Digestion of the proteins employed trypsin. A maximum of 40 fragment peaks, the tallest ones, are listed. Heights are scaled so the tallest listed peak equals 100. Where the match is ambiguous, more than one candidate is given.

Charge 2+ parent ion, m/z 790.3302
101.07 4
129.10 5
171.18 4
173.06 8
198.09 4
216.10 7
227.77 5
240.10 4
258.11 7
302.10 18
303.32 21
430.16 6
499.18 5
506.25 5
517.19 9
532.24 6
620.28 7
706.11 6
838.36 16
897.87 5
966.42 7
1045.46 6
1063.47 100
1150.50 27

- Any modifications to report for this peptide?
  Nope.

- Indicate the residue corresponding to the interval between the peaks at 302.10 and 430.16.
  They sit 128.06 apart, and that matches glutamine (Q) (residue mass 128.06).

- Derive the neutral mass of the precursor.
  It comes to 1578.646 Da, via (m/z − 1.00728) × 2.

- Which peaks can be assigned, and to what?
  506.25: y4
620.28: y5 +N
838.36: y7 +SM
966.42: y9 +GA
1063.47: y10 +P
532.24: y10++
1150.50: y11 +S
173.06: b2 +DG
302.10: b3 +E
430.16: b4 +Q
517.19: b5 +S
129.10: y1-H2O
1045.46: y10-H2O
499.18: b5-H2O
198.09: internal QS-H2O
216.10: internal QS
240.10: internal EQ-H2O
258.11: internal EQ
101.07: imm. Q

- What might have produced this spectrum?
  DGEQSPGASMNTEEK 0.99

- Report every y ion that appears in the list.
  y4, y5, y7, y9, y10 and y11.

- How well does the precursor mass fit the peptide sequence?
  Calculated m/z 790.3307 implies an error of -0.6 ppm.

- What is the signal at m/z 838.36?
  You are looking at y7 at m/z 838.36, which corresponds to the last 7 residues (SMNTEEK), charge 1+.